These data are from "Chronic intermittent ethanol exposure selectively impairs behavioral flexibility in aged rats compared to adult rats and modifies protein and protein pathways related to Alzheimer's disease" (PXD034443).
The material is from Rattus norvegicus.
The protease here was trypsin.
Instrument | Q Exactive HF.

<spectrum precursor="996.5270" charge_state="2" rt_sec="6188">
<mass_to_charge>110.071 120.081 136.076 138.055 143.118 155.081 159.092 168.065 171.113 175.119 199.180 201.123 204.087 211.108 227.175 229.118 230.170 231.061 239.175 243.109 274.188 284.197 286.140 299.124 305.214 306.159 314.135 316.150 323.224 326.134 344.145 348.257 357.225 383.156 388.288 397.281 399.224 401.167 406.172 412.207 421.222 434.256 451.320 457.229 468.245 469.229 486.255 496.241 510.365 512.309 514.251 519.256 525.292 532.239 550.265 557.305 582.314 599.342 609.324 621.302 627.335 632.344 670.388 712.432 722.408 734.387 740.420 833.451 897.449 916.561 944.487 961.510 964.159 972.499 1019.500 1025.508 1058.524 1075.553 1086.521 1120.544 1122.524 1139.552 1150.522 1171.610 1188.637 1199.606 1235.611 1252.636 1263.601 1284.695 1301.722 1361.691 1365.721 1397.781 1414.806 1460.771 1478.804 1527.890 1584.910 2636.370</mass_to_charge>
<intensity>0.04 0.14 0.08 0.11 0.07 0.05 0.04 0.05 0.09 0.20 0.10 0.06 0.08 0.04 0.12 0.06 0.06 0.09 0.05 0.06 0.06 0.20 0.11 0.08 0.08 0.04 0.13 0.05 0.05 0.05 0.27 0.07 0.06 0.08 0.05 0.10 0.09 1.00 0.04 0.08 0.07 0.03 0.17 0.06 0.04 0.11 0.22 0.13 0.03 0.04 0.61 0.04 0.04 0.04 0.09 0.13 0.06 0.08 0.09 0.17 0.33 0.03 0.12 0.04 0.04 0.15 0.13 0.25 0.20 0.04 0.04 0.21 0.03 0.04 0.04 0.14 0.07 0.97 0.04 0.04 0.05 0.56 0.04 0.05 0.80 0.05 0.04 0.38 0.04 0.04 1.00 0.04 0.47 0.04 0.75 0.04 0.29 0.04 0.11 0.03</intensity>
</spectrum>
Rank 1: DDIGIILINQYIAEM[Oxidation]VR (99%)
Mods: oxidation on M15; Monoisotopic mass: 1991.0398 Da; Precursor mass error: -0.2 ppm; Intensity explained: 81%; Cleavages seen: 15 of 16; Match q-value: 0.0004; Precursor neutral mass: 1991.039 Da; Stretches of unproven order: none
Fragment annotation: Imm-Y 136.08; int. IG-CO 143.12; int. IG 171.11; y1+ 175.12; int. II-CO 199.18; int. DI-CO 201.12; int. II 227.18; int. DI 229.12; b2+ 231.06; int. NQ 243.11; y2+ 274.19; int. IGI 284.20; int. DIG 286.14; a3+ 316.15; b3-H2O+ 326.13; b3+ 344.15; y3-CH4SO+ 357.23; b4-H2O+ 383.16; int. IGII 397.28; int. DIGI 399.22; b4+ 401.17; int. NQY 406.17; y3+ 421.22; a5+ 486.26; b5-H2O+ 496.24; b5+ 514.25; int. INQY 519.26; y4+ 550.27; y5-CH4SO+ 557.31; a6+ 599.34; b6-H2O+ 609.32; y5+ 621.30; b6+ 627.34; y6-CH4SO+ 670.39; b7-H2O+ 722.41; y6+ 734.39; b7+ 740.42; y7-CH4SO+ 833.45; y7+ 897.45; y8-CH4SO+ 961.51; y8+ 1025.51; y9-CH4SO+ 1075.55; y9-NH3+ 1122.52; y9+ 1139.55; y10-CH4SO+ 1188.64; y10-NH3+ 1235.61; y10+ 1252.64; y11-CH4SO+ 1301.72; y11+ 1365.72; y12-CH4SO+ 1414.81; y12+ 1478.80; y13-CH4SO+ 1527.89; y14-CH4SO+ 1584.91